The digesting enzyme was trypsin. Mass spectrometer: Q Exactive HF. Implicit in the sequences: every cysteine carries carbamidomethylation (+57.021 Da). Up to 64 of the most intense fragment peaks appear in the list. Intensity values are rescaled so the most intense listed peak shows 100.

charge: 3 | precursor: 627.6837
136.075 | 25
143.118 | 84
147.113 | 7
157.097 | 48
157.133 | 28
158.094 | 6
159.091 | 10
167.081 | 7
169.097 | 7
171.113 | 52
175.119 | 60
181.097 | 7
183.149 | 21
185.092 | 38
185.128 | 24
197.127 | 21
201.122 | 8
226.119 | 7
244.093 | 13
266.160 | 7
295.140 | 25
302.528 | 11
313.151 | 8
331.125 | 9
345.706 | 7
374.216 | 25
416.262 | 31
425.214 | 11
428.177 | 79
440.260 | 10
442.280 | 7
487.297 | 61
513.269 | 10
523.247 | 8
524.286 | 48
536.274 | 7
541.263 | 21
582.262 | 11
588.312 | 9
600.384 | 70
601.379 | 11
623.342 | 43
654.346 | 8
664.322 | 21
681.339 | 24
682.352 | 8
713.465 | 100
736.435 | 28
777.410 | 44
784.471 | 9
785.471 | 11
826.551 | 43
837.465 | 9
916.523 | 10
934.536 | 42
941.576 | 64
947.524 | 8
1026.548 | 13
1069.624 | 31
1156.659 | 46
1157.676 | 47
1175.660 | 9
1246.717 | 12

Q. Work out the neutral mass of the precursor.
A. (m/z − 1.00728) × 3 = 1880.029 Da.

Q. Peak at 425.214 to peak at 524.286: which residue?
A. Between the peaks lies a gap of 99.072, matching valine (V), for which the residue mass is 99.068.

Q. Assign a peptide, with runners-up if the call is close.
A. AVPVMHAAGLPTLVVSYR - secure, 99%

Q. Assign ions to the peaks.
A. 136.08 = imm. Y, 143.12 = a2, 158.09 = y1-NH3, 171.11 = b2, 175.12 = y1, 425.21 = y3, 524.29 = y4, 736.44 = y6, 777.41 = b8, 916.52 = y8-H2O, 934.54 = y8, 947.52 = b10, 1026.55 = b11-H2O, 1157.68 = y11-H2O, 1246.72 = y12

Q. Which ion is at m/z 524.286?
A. m/z 524.286 is assigned as y4, that is, the last 4 residues (VSYR), charge 1+.

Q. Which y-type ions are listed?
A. y1, y3, y4, y6, y8 and y12.

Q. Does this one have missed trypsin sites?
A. None were missed.

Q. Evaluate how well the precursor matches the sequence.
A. Expected m/z 627.6854; deviation -2.6 ppm.